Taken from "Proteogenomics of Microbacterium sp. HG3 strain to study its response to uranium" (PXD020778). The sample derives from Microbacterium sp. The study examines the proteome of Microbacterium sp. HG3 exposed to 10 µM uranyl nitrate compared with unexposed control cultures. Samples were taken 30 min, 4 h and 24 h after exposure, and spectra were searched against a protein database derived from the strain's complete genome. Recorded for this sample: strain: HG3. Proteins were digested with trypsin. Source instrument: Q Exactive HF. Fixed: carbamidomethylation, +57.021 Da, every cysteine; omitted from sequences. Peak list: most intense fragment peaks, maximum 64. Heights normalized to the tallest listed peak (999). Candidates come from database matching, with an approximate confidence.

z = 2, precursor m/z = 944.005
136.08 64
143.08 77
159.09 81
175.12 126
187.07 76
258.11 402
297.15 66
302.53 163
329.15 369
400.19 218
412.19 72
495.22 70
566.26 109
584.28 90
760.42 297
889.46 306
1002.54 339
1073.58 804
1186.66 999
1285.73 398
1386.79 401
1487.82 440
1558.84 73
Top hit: ADAAATTVIAIEHALTYR [almost certain, 99%]
Modifications: none
Intensity explained: 91%
Bond coverage: 12 of 17
Measured neutral mass: 1885.995 Da
Order not fixed by the main ion series: A1-D2, H13-Y17
Fragment ions:
136.08 64 imm. Y
143.08 77 internal-AA
159.09 81 unassigned
175.12 126 y1+
187.07 76 b2+
258.11 402 b3+
297.15 66 unassigned
302.53 163 unassigned
329.15 369 b4+
400.19 218 b5+
412.19 72 unassigned
495.22 70 unassigned
566.26 109 unassigned
584.28 90 b7-H2O+
760.42 297 y6+
889.46 306 y7+
1002.54 339 y8+
1073.58 804 y9+
1186.66 999 y10+
1285.73 398 y11+
1386.79 401 y12+
1487.82 440 y13+
1558.84 73 y14+